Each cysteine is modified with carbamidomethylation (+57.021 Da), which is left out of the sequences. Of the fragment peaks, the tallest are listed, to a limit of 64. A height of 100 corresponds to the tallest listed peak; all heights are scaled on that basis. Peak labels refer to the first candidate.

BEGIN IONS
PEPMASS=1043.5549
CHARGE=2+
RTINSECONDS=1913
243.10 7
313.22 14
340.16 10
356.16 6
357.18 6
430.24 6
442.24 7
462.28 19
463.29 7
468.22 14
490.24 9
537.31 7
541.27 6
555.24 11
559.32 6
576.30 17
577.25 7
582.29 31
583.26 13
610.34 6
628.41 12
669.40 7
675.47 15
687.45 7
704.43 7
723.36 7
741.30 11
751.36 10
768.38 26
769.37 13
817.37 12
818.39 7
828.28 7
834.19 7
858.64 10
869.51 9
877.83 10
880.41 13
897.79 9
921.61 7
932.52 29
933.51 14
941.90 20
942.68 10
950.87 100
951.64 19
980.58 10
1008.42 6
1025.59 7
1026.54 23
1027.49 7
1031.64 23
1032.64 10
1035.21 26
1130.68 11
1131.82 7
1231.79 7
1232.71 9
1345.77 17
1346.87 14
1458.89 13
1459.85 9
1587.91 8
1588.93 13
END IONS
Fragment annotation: y4 (490.24); y6 (675.47); y9 (932.52); y10 (1031.64); y11 (1130.68); y12 (1231.79); y13 (1345.77); y14 (1458.89); y15 (1587.91); y16++ (858.64); y18++ (950.87); b6 (628.41); b7 (741.30); y3-H2O (357.18); b6-H2O (610.34); b7-H2O (723.36); y9 iso1 (933.51); y10 iso1 (1032.64); y11 iso1 (1131.82); y13 iso1 (1346.87); y14 iso1 (1459.85)
Ranking:
  ADPSKELNTVVGTVGKDEVK (0.99)
Modified residues: none
Elemental formula: C89H152N24O33
Matched intensity: 41%
Cleavages seen: 11 of 19
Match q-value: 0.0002
Order taken from the database: A1-D2, P3-S4, G12-V14, G15-K16, D17-K20

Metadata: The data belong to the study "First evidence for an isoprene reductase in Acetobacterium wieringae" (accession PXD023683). Experimental condition: organism: enrichment culture (Acetobacterium wieringae and Comamonas sp.); material: cells; medium: H2/bicarbonate minimal medium; treatment: isoprene; time: 10 days. The peptides come from proteins digested with trypsin. Fragment spectra were generated by HCD and measured on Orbitrap Fusion Lumos. Expect fragment mass errors of up to 0.5 m/z.